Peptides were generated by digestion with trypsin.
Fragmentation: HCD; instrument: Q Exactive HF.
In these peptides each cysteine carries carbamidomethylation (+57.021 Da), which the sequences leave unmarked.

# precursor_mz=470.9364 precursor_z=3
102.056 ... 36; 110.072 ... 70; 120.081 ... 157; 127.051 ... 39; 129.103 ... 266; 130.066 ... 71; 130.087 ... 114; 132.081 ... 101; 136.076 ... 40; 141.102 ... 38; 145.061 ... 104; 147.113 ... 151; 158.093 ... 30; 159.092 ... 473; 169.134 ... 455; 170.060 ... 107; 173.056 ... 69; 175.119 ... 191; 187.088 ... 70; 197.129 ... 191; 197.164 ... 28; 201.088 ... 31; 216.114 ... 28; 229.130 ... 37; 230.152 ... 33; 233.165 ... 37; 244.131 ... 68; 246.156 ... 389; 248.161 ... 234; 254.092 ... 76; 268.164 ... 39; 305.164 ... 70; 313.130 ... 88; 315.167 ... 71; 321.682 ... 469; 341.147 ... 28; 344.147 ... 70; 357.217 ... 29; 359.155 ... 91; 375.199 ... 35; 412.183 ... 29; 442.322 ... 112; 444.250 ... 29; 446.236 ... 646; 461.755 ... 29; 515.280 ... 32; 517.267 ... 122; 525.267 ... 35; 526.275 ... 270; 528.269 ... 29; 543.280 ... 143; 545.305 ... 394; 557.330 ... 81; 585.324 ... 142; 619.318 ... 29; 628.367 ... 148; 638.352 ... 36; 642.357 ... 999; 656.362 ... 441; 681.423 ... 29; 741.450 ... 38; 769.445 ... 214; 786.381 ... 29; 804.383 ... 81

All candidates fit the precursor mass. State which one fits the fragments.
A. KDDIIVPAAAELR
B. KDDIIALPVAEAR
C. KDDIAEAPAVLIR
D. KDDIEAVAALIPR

Choose B, KDDIIALPVAEAR. b and y ions matched in the spectrum: 4 for A, 12 for B, 4 for C and 3 for D.

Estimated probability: 99%
Annotation:
642.357  y6
446.236  y4
321.682  y6 2+
169.134  int. PV-CO
656.362  b6
545.305  y5
246.156  y2
769.445  b7
175.119  y1
197.129  int. PV
628.367  a6
585.324  b5
359.155  b3
557.330  a5
344.147  int. DDI
244.131  b2
268.164  int. PVA
741.450  a7
229.130  y2-NH3
102.056  imm E
638.352  b6-H2O
375.199  y3
201.088  int. AE
158.093  y1-NH3
341.147  b3-H2O